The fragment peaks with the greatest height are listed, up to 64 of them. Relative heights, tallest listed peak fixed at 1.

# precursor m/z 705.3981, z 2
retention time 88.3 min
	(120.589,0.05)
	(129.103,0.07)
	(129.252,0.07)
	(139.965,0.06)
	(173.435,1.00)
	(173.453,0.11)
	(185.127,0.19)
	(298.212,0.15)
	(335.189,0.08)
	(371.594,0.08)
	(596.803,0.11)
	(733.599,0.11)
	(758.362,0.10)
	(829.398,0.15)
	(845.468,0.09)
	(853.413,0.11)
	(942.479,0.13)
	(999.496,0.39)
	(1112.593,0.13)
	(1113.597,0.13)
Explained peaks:
758.362: y6
829.398: y7 +A
942.479: y8 +L
999.496: y9 +G
1112.593: y10 +L
185.127: b2 +AL
298.212: b3 +L
129.103: y1-H2O
1113.597: y10 13C
Leading candidate: ALLLGLAC[Carbamidomethyl]NHSLK
Probability: 99%
Other possibilities: -
Theoretical neutral mass: 1408.7861 Da | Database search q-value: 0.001 | From protein: F-actin-uncapping protein LRRC16A (Carmil1, Q6EDY6) | Precursor neutral mass: 1408.782 Da | Order not shown by the fragments: A1-L2, C8-K13

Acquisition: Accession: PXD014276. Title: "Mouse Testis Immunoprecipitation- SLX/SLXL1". The sample under study is from Mus musculus. Recorded for this sample: material: testis lysate; treatment: SLX/SLXL1 antibody immunoprecipitation. Proteolysis was carried out with trypsin. The method of fragmentation was HCD.